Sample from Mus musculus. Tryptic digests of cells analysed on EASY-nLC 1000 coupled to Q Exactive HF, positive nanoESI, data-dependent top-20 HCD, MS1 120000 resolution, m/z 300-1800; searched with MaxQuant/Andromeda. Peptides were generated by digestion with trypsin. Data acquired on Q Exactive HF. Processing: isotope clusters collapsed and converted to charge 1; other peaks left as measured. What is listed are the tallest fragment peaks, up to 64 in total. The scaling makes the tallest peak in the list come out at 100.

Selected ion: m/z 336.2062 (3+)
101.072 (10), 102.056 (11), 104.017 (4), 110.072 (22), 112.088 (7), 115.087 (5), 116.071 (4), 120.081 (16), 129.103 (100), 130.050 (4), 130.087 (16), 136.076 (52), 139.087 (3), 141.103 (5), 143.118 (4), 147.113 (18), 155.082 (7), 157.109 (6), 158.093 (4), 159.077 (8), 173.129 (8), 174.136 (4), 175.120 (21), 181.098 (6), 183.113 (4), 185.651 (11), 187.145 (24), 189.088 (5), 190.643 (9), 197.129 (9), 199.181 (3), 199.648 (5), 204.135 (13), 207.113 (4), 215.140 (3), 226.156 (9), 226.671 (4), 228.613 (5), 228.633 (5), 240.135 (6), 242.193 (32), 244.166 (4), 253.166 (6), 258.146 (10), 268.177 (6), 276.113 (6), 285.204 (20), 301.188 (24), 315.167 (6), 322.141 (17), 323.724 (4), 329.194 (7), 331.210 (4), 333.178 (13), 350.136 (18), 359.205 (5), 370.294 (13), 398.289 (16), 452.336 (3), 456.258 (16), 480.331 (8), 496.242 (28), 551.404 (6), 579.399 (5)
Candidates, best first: {"RKLIYE(cam)K": "65%", "something else": "35%"}
Precursor neutral mass: 1005.597 Da
Peak annotations: 112.088 Imm-R-NH3 | 129.103 y1-H2O | 130.087 y1-NH3 | 136.076 Imm-Y | 147.113 y1 | 190.643 b3-H2O²⁺ | 199.648 b3²⁺ | 268.177 b2-NH3 | 285.204 b2 | 315.167 y2-H2O | 333.178 y2 | 370.294 a3 | 398.289 b3 | 496.242 y3